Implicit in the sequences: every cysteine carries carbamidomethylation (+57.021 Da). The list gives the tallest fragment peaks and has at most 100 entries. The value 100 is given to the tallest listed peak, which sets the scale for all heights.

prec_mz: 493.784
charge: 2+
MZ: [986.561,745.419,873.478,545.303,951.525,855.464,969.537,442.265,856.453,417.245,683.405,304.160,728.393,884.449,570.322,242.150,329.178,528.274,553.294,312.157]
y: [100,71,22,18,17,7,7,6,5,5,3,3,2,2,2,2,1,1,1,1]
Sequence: LQK[Lactyl]QIER
Conf.: 70%
Alternative assignments: something else (30%)
Peaks accounted for: 242.150 = b2; 304.160 = y2; 417.245 = y3; 442.265 = b3; 528.274 = y4-NH3; 545.303 = y4; 553.294 = b4-NH3; 570.322 = b4; 683.405 = b5; 728.393 = y5-NH3; 745.419 = y5; 855.464 = y6-H2O; 856.453 = y6-NH3; 873.478 = y6; 986.561 = p

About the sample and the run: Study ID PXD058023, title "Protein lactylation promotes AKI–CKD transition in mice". This one is from Mus musculus. Sample conditions: material: kidney. Protease: trypsin. The experiment used timsTOF Pro as its mass spectrometer. Processing: isotope clusters collapsed and converted to charge 1; other peaks left as measured.